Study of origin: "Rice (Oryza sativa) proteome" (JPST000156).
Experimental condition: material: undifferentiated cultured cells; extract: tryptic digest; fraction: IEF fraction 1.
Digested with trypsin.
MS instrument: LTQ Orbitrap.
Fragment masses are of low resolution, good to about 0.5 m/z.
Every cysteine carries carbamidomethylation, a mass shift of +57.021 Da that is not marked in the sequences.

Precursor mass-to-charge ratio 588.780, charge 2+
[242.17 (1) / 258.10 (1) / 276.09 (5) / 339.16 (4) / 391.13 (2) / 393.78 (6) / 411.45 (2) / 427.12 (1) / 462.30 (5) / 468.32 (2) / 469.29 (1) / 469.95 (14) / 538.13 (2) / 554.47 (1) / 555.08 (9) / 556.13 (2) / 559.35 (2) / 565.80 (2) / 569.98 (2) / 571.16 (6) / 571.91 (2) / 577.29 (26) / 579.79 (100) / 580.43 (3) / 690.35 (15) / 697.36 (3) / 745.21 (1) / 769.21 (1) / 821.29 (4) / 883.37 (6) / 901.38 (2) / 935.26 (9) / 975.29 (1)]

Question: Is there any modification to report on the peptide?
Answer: No, nothing to report.

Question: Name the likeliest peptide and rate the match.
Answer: {"QLNMIDADEK": "confident, 99%"}

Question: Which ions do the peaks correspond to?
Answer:
276.09: y2
339.16: b3-17
391.13: y3
411.45: y7^2+
462.30: y4
577.29: y5
579.79: precursor-18^2+
690.35: y6
697.36: b6-18
821.29: y7
883.37: b8-18
901.38: b8
935.26: y8

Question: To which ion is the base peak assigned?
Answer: m/z 579.79: precursor-18^2+, the whole peptide after loss of water.

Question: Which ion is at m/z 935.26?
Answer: At m/z 935.26 the ion is y8, which denotes the last 8 residues (NMIDADEK), charge 1+.

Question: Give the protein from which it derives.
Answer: 1-Cys peroxiredoxin B (Os07g0638400, P0C5D1), residues 109 to 118.

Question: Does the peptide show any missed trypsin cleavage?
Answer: Zero.